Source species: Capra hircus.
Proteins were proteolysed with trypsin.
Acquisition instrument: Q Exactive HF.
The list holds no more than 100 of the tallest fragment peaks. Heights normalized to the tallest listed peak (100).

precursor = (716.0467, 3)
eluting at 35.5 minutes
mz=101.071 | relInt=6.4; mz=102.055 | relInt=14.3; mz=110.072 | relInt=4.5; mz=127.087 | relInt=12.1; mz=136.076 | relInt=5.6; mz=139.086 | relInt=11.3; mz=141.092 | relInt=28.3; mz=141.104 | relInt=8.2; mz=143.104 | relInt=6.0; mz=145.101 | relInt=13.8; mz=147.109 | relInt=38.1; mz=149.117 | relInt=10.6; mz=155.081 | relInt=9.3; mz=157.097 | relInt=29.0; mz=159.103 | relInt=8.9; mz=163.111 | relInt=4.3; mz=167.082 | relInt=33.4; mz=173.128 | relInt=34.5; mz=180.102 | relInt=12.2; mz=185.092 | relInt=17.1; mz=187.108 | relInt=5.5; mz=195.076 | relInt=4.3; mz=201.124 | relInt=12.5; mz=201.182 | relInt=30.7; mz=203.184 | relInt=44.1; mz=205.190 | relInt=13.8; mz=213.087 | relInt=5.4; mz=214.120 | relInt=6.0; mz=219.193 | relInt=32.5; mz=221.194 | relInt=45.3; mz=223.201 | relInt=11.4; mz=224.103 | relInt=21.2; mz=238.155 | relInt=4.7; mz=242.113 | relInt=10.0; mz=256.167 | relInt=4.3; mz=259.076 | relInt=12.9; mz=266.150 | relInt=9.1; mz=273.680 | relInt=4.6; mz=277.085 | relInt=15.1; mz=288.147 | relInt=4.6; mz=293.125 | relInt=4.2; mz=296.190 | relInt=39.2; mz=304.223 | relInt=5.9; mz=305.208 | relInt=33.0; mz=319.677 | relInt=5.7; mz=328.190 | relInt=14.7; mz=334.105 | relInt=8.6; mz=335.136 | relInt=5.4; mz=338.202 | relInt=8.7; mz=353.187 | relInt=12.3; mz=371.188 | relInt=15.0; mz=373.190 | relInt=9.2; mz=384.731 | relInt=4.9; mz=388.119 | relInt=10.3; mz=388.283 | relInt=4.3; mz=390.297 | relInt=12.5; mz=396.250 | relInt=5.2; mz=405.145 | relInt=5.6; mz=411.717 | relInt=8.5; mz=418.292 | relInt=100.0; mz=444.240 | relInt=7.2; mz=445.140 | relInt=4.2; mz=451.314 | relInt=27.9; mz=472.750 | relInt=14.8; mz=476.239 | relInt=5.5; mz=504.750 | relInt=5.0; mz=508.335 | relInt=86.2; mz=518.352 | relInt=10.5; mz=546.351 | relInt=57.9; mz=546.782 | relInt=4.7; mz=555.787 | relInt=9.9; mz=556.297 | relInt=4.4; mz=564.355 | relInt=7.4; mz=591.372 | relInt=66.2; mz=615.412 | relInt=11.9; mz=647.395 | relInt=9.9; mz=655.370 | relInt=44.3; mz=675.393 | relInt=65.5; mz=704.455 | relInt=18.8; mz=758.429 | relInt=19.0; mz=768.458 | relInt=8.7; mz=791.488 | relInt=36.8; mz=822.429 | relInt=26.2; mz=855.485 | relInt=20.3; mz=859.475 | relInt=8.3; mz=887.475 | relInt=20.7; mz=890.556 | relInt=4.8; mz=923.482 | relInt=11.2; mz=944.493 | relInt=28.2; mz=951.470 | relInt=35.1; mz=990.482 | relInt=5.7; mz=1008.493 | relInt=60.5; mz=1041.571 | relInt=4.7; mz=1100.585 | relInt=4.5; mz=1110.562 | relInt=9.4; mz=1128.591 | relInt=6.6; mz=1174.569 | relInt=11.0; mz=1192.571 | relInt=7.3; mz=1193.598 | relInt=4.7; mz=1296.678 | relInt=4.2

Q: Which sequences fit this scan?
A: [iTRAQ8plex]-LQEM[Oxidation]EGPSVSIM[Oxidation]GK[iTRAQ8plex] [99%]

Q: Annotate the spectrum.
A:
  101.071 Imm-Q
  102.055 Imm-E
  224.103 int. GPS-H2O
  242.113 int. GPS
  296.190 y3-CH4SO(2+)
  305.208 whole tag
  319.677 y3-NH3(2+)
  328.190 y3(2+)
  334.105 int. M[Oxidation]EG
  371.188 int. PSVS
  384.731 y4(2+)
  390.297 a1
  418.292 b1
  451.314 y1
  508.335 y2
  518.352 a2
  546.351 b2
  591.372 y3-CH4SO
  647.395 a3
  655.370 y3
  675.393 b3
  704.455 y4-CH4SO
  758.429 b4-CH4SO
  768.458 y4
  791.488 y5-CH4SO
  822.429 b4
  855.485 y5
  887.475 b5-CH4SO
  890.556 y6-CH4SO
  944.493 b6-CH4SO
  951.470 b5
  990.482 b6-H2O
  1008.493 b6
  1174.569 b8-H2O
  1192.571 b8

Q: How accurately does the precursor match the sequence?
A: The computed m/z is 716.0496; the error is therefore -4.1 ppm.

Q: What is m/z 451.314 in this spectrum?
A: m/z 451.314 is assigned as y1, that is, the last residue (K), charge 1+.